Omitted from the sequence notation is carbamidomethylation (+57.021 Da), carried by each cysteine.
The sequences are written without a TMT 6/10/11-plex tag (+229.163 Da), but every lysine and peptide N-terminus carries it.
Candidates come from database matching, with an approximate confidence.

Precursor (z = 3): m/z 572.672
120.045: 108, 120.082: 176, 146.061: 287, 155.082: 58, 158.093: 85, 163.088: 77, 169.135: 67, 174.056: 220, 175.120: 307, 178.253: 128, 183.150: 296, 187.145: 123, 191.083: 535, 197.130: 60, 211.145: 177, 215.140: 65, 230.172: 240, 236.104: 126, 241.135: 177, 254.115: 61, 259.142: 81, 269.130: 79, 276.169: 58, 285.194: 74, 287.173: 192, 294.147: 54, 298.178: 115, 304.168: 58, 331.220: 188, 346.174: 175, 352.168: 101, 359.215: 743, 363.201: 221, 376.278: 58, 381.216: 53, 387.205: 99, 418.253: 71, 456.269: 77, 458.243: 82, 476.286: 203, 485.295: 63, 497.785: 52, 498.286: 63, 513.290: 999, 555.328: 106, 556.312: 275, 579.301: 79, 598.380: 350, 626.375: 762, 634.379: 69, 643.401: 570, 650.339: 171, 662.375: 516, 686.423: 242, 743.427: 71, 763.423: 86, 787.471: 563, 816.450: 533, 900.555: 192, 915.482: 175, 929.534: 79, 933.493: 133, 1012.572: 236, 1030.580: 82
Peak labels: {"y(1) +R": 175.120, "y(2) +T": 276.169, "y(3) +S": 363.201, "y(4) +L": 476.286, "y(5)^2 +P": 287.173, "y(6) +I": 686.423, "y(7) +T": 787.471, "y(8) +L": 900.555, "b(1) +E": 359.215, "b(2) +P": 456.269, "b(3) +G": 513.290, "b(4) +L": 626.375, "b(5) +W(kyn)": 816.450, "b(6) +L": 929.534, "b(7) +T": 1030.580, "y(1)-NH3": 158.093, "y(2)-NH3": 259.142, "y(3)-NH3": 346.174, "y(5)-H2O": 555.328, "y(5)-NH3": 556.312, "b(7)-H2O": 1012.572, "a(1)": 331.220, "a(3)": 485.295, "a(4)": 598.380, "int PG": 155.082, "int IP-CO": 183.150, "int LT-CO": 187.145, "int LT-H2O": 197.130, "int IP": 211.145, "int LT": 215.140, "int PLS": 298.178, "int LW(kyn)": 304.168, "int PGLW(kyn)": 458.243, "intact tag": 230.172}
Best candidate: EPGLW(kyn)LTIPLSTR
Confidence: strong
Also possible: n/a
Elemental formula: C76[13C]4H131N18[15N]O22
Calculated monoisotopic mass: 1714.9821 Da
Matched intensity: 64%
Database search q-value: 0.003
Protein match: Band 7 protein (Dhaf_0786, B8FWW4)

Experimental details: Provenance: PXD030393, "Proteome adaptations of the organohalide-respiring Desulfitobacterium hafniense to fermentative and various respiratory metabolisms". organism=Desulfitobacterium hafniense DCB-2. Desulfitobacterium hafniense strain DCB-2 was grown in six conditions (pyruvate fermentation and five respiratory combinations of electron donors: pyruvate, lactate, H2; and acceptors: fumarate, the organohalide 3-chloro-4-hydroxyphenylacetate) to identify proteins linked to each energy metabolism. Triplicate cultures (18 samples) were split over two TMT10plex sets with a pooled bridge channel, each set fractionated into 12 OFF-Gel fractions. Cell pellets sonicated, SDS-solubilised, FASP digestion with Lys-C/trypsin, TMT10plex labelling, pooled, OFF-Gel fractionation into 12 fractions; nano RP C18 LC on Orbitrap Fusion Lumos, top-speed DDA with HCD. Conditions of this sample: strain: DCB-2; material: cells; extract: OFF-Gel peptide fraction; fraction: 07. Proteolysis: trypsin. MS/MS on Orbitrap Fusion Lumos, fragmentation by HCD.